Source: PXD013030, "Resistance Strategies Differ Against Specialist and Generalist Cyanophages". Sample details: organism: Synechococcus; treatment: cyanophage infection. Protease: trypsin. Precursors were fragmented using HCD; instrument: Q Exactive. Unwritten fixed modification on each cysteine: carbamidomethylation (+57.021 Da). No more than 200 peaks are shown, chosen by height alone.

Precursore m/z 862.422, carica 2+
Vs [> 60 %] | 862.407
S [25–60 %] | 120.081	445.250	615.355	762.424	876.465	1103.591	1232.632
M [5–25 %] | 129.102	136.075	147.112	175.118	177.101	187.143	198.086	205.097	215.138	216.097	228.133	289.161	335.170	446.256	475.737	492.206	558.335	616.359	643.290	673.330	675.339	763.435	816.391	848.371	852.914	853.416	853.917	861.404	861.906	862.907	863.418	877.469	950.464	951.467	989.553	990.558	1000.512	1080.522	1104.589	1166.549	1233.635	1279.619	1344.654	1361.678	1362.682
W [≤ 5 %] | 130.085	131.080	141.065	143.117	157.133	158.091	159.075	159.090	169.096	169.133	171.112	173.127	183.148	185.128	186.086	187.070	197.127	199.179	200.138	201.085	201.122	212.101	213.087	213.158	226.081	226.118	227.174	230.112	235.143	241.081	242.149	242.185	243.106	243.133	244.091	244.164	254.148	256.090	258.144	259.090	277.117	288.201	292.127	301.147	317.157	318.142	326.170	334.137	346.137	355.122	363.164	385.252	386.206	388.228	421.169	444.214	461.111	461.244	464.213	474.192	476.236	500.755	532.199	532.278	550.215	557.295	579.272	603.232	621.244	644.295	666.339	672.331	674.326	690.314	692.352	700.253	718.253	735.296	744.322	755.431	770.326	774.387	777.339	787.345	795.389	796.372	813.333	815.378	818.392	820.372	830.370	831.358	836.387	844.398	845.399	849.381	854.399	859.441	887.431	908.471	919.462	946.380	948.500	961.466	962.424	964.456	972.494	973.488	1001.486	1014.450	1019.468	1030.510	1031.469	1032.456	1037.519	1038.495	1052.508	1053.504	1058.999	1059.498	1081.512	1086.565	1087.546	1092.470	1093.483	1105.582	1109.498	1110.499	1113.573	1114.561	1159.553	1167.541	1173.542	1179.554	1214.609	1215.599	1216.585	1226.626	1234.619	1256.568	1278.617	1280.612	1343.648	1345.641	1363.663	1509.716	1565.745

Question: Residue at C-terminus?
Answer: Arginine, written R.

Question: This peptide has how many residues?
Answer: Residue count: 16.

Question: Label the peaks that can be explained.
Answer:
y1: 175.12
y2: 289.16
y3: 388.23
y4: 445.25
y5: 558.34
y6: 615.36
y7: 762.42
y8: 876.47
y9: 989.55
y10: 1103.59
y11: 1232.63
y12: 1361.68
y14: 1565.75
b2: 159.08
b3: 216.10
b4: 363.16
b5: 492.21
b6: 621.24
b7: 735.30
b8: 848.37
b9: 962.42
b10: 1109.50
y1-17: 158.09
y8-17: 859.44
y10-17: 1086.57
y11-18: 1214.61
y11-17: 1215.60
y12-18: 1343.65
y12-17: 1344.65
y12-18^2: 672.33
y14-18^2: 774.39
y15-17^2: 818.39
b2-18: 141.07
b3-18: 198.09
b5-18: 474.19
b6-18: 603.23
b8-18: 830.37
b8-17: 831.36
b10-17: 1092.47
a2: 131.08
a4: 335.17
a5: 464.21
internal GI-28: 143.12
internal GI: 171.11
internal GF-28: 177.10
internal NL-28: 200.14
internal GF: 205.10
internal EN-18: 226.08
internal NL: 228.13
internal EE-18: 241.08
internal EN: 244.09
internal EE: 259.09
internal FE: 277.12
internal SGF: 292.13
internal GFE: 334.14
internal SGFE: 421.17
imm F: 120.08
y4 M+1: 446.26
y6 M+1: 616.36
b8 M+1: 849.38
y8 M+1: 877.47
y9 M+1: 990.56
y10 M+1: 1104.59
b10 M+1: 1110.50
y11 M+1: 1233.64
y12 M+1: 1362.68

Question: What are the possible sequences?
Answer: ASGFEENLNFGIGVNR
Conf.: 99%

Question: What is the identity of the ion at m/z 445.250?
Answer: m/z: 445.250 | Ion: y4 | Description: the last 4 residues (GVNR), charge 1+